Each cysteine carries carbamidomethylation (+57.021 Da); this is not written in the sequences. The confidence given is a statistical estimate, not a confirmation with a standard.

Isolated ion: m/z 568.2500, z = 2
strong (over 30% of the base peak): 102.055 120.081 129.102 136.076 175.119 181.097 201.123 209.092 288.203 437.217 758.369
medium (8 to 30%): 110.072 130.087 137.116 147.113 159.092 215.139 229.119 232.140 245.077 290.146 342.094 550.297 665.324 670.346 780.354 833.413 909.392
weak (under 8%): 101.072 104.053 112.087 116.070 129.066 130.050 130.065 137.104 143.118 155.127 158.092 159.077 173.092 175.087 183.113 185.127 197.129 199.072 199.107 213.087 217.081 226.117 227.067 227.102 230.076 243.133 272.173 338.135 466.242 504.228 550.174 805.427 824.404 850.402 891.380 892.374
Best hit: Q(deam)PEDDLFDR, probability 98%
PTMs: deamidation on Q1
Formula: C48H70N12O20
Bond coverage: 7 of 8
Source protein: DNA topoisomerase 1 (TOP1, P11387)
Location: 559-567
Identified fragments: 102.055: a1 | 175.119: y1 | 209.092: b2-H2O | 120.081: Imm-F | 437.217: y3 | 780.354: y6 | 550.297: y4 | 665.324: y5 | 909.392: y7 | 290.146: y2 | 158.092: y1-NH3 | 892.374: y7-NH3 | 199.107: a2 | 338.135: b3-H2O | 227.102: b2 | 891.380: y7-H2O | 112.087: Imm-R-NH3

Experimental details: Organism of origin: Homo sapiens. Recorded for this sample: material: formalin-fixed paraffin-embedded tumor tissue; clinical group: diffuse large B-cell lymphoma; mixed: patient tumor and super-SILAC cell line standard; extract: tryptic peptides, strong anion exchange fractionation. Protease used: trypsin. Fragmented by HCD.